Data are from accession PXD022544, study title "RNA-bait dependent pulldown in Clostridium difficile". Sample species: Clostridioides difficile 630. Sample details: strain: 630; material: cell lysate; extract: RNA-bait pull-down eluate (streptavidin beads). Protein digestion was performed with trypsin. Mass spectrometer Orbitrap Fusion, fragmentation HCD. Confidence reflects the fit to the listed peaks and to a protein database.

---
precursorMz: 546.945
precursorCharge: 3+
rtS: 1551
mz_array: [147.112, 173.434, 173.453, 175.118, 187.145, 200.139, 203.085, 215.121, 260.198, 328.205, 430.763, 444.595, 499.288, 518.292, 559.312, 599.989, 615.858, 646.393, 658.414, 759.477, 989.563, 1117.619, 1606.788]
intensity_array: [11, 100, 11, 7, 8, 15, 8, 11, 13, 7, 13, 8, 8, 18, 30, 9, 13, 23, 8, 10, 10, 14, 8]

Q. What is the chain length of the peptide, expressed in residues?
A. 14 amino acid residues.

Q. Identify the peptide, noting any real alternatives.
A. M(ox)M(ox)NIGAETLKETLR - 99%

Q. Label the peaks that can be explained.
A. 175.118 (y1) | 430.763 (y7++) | 518.292 (y4) | 559.312 (y10++) | 615.858 (y11++) | 646.393 (y5) | 759.477 (y6) | 989.563 (y8) | 1117.619 (y10)